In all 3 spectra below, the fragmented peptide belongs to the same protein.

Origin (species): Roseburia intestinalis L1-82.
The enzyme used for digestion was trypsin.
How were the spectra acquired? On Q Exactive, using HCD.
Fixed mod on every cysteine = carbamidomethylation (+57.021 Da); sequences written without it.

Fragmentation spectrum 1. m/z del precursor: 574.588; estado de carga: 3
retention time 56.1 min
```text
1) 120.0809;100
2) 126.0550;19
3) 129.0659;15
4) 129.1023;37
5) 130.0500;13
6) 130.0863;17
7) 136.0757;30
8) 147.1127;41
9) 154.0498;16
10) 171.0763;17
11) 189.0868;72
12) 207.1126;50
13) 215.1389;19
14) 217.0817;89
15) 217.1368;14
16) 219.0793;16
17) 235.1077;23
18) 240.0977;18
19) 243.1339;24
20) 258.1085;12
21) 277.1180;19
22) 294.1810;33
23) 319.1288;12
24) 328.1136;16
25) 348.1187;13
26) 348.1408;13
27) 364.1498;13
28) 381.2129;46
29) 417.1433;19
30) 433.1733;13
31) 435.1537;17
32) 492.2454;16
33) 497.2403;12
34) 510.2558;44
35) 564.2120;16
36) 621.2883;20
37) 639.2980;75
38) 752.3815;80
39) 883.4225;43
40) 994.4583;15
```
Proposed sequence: SEMSFEQMLEESFK [0.99]
Identified fragments: [(147.1127, "y(1)"), (294.1810, "y(2)"), (381.2129, "y(3)"), (510.2558, "y(4)"), (639.2980, "y(5)"), (752.3815, "y(6)"), (883.4225, "y(7)"), (217.0817, "b(2)"), (348.1187, "b(3)"), (435.1537, "b(4)"), (129.1023, "y(1)-18"), (130.0863, "y(1)-17"), (492.2454, "y(4)-18"), (621.2883, "y(5)-18"), (994.4583, "y(8)-17"), (497.2403, "y(8)-18^2"), (417.1433, "b(4)-18"), (564.2120, "b(5)-18"), (189.0868, "a(2)"), (207.1126, "SF-28 internal"), (215.1389, "LE-28 internal"), (219.0793, "MS internal"), (235.1077, "SF internal"), (240.0977, "EQ-18 internal"), (243.1339, "LE internal"), (258.1085, "EQ internal"), (277.1180, "FE internal"), (364.1498, "SFE internal"), (120.0809, "Imm-F")]

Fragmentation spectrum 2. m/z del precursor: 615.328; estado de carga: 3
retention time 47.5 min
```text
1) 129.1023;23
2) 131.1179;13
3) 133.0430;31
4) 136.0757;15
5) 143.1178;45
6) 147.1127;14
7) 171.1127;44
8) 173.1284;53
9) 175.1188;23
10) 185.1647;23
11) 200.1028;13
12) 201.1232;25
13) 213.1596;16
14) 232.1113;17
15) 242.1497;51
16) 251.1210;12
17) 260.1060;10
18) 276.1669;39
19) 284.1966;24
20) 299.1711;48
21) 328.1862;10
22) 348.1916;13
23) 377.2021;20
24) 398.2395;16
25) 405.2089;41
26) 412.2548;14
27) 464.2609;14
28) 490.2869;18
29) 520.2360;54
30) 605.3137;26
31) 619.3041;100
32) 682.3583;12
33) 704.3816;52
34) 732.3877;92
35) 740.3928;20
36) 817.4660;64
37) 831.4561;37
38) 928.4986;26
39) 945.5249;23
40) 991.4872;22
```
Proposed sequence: VAQVLDGGLCVIVDETR [0.99]
Identified fragments: [(175.1188, "y(1)"), (276.1669, "y(2)"), (405.2089, "y(3)"), (520.2360, "y(4)"), (619.3041, "y(5)"), (732.3877, "y(6)"), (831.4561, "y(7)"), (991.4872, "y(8)"), (171.1127, "b(2)"), (299.1711, "b(3)"), (398.2395, "b(4)"), (740.3928, "b(8)"), (143.1178, "a(2)"), (185.1647, "VL-28 internal"), (200.1028, "AQ internal"), (213.1596, "VL internal"), (232.1113, "CV-28 internal"), (260.1060, "CV internal"), (328.1862, "VLD internal"), (412.2548, "AQVL internal"), (133.0430, "Imm-C(cam)")]

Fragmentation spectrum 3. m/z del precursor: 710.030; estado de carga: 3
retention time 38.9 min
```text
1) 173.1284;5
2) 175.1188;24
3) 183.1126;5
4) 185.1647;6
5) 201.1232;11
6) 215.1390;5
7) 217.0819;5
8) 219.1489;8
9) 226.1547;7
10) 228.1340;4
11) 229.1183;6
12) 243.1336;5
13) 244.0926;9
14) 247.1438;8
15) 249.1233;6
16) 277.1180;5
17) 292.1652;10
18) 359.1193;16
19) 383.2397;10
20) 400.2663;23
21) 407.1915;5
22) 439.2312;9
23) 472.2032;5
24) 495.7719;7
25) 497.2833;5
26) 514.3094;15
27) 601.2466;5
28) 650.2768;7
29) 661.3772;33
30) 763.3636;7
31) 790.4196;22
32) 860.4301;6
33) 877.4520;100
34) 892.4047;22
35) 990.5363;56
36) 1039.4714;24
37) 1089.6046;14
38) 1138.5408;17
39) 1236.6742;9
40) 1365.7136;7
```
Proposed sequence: YKDQDIEFVISEFNPKR [0.99]
Identified fragments: [(175.1188, "y(1)"), (400.2663, "y(3)"), (514.3094, "y(4)"), (661.3772, "y(5)"), (790.4196, "y(6)"), (877.4520, "y(7)"), (439.2312, "y(7)^2"), (990.5363, "y(8)"), (495.7719, "y(8)^2"), (1089.6046, "y(9)"), (1236.6742, "y(10)"), (1365.7136, "y(11)"), (292.1652, "b(2)"), (407.1915, "b(3)"), (650.2768, "b(5)"), (763.3636, "b(6)"), (892.4047, "b(7)"), (1039.4714, "b(8)"), (1138.5408, "b(9)"), (383.2397, "y(3)-17"), (497.2833, "y(4)-17"), (860.4301, "y(7)-17"), (173.1284, "IS-28 internal"), (183.1126, "IS-18 internal"), (201.1232, "IS internal"), (215.1390, "IE-28 internal"), (217.0819, "SE internal"), (219.1489, "FV-28 internal"), (226.1547, "PK internal"), (229.1183, "DI internal"), (243.1336, "IE internal"), (244.0926, "DQ internal"), (247.1438, "FV internal"), (249.1233, "EF-28 internal"), (277.1180, "EF internal"), (359.1193, "DQD internal"), (472.2032, "DQDI internal")]

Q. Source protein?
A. 30S ribosomal protein S1 (rps1, C7GDH9).

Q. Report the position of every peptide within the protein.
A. SEMSFEQMLEESFK (2-15), VAQVLDGGLCVIVDETR (114-130), YKDQDIEFVISEFNPKR (149-165).

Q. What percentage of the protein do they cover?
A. They account for 48 of the protein's 374 residues (13%).